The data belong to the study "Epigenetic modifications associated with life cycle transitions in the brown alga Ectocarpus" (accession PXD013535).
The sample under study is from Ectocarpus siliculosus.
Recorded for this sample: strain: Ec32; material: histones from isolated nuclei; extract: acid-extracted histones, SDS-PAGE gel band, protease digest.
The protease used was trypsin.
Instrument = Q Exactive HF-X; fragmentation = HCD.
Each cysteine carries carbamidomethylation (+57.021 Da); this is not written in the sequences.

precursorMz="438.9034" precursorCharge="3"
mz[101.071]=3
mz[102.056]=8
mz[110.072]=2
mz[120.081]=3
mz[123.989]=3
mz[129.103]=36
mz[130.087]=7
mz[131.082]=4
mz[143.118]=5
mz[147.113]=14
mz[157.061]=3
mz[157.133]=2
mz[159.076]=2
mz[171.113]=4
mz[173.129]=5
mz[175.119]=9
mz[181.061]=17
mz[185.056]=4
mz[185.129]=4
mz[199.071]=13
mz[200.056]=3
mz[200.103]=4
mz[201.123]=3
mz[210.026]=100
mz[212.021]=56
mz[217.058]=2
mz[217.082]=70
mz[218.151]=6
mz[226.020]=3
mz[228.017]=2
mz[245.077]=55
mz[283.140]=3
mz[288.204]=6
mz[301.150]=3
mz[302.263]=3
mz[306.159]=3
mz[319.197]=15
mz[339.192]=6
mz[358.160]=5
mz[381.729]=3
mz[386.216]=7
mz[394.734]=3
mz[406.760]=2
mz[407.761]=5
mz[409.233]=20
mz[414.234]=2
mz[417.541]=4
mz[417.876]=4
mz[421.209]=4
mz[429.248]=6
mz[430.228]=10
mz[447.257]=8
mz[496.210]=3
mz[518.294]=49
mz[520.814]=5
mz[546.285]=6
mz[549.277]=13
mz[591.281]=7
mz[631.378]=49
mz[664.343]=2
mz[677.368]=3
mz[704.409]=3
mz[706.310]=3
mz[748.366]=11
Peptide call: NCDLLGKKPNR (0.50); none of these (0.50)
Annotation:
mz,ion
175.12,y(1)
386.22,y(3)
406.76,y(7)^2
520.81,y(9)^2